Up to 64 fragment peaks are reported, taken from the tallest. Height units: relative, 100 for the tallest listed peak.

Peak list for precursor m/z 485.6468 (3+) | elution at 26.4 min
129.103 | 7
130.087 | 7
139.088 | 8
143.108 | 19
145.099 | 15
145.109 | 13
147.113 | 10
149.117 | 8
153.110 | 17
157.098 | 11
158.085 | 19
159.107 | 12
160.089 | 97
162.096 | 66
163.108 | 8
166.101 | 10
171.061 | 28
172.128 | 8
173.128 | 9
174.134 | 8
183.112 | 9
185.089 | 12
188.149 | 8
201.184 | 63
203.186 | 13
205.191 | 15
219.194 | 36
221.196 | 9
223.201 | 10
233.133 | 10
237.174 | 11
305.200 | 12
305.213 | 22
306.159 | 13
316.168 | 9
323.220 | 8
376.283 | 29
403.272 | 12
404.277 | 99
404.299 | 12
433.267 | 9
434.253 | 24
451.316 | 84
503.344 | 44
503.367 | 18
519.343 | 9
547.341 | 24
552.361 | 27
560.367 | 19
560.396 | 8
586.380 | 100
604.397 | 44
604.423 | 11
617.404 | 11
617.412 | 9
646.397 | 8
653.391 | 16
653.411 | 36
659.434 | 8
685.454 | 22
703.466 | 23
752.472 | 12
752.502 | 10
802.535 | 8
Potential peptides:
1. [+304.2054]-VVTVVTTK[+304.2054] | high
Precursor error: -9.9 ppm | Protein: Probable ATP-dependent RNA helicase DDX46 (Ddx46, Q569Z5) | Taxon: Mus musculus
Peaks accounted for: 305.213 tag ion | 376.283 a1 | 404.277 b1 | 451.316 y1 | 503.344 b2 | 552.361 y2 | 586.380 b3-H2O | 604.397 b3 | 653.411 y3 | 685.454 b4-H2O | 703.466 b4 | 752.472 y4 | 802.535 b5

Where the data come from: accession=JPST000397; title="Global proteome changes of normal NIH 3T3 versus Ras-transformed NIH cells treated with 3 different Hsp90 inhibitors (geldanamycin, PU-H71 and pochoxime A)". Species sampled: Mus musculus. The sample: material: cultured fibroblast cells; time: 24 h treatment; medium: DMEM with 10% fetal bovine serum; mixed in run: normal NIH-3T3 and Ras-transformed NIH-3T3 cells treated with vehicle (DMSO), geldanamycin, PU-H71 or pochoxime A. The proteins had been digested by trypsin. Instrument used: TripleTOF 5600.